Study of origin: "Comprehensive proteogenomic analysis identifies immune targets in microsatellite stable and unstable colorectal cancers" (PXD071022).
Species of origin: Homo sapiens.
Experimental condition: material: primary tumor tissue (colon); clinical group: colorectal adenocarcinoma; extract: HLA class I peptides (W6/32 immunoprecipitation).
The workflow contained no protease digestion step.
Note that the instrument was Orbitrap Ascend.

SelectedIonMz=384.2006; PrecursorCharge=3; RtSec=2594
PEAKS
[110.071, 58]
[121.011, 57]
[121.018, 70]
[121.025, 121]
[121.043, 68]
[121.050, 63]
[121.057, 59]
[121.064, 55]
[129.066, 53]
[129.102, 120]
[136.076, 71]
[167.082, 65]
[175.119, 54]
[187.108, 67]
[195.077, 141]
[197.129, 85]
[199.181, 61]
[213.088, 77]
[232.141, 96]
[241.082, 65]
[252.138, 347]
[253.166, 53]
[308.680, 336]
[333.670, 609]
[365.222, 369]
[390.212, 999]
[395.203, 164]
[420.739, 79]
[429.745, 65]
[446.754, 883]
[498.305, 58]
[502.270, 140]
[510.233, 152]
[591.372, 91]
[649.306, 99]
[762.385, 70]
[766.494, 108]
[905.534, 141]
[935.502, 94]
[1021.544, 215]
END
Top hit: EELIRDGRY
How sure: very strong
Elemental formula: C49H79N15O17; Calculated monoisotopic mass: 1149.5778 Da; Backbone bonds with an ion: 6 of 8; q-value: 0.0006
Peak labels: 390.21 y6^2 | 446.75 y7^2 | 333.67 y5^2 | 1021.54 y8 | 395.20 y3 | 510.23 y4 | 502.27 y8-H2O^2 | 649.31 y5-NH3 | 136.08 Y immonium | 762.39 y6-NH3 | 241.08 b2-H2O | 498.31 internal LIRD